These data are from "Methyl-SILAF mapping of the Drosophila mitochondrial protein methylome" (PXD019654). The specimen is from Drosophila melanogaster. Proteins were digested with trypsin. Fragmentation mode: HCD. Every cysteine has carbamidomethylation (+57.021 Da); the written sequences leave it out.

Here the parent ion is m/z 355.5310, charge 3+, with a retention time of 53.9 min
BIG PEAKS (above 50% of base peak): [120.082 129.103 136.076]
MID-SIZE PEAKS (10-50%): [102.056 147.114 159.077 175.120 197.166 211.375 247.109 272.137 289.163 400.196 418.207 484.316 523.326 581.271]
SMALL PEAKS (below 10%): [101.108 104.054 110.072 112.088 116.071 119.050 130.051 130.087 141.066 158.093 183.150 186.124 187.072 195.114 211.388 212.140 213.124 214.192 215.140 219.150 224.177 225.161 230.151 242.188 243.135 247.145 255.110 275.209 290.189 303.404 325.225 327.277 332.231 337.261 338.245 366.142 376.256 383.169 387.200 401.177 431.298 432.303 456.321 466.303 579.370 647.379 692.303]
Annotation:
y1 +R	175.120
y2 +N	289.163
y3 +E	418.207
y4 +Y	581.271
b2 +KI	242.188
b4 +IE	484.316
b5 +Y	647.379
y1-NH3	158.093
y2-NH3	272.137
y3-H2O	400.196
y3-NH3	401.177
y5-H2O	692.303
b2-H2O	224.177
b2-NH3	225.161
b3-H2O	337.261
b3-NH3	338.245
b4-H2O	466.303
a1	101.108
a2	214.192
a3	327.277
a4	456.321
int IE-CO	215.140
int IE	243.135
immonium E	102.056
immonium R-NH3	112.088
immonium Y	136.076
Candidate peptides:
1. KIIEYENR (confidence 99%)
Mods: none; Molecular formula: C47H77N13O15; Monoisotopic mass: 1063.5662 Da; Mass error: +4.7 ppm; Intensity explained: 53%; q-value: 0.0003; Source protein: Calcium uptake protein 1 homolog, mitochondrial (MICU1, A2VEI2); Location: 162-169; Order not fixed by the main ion series: K1-I2, I3-E4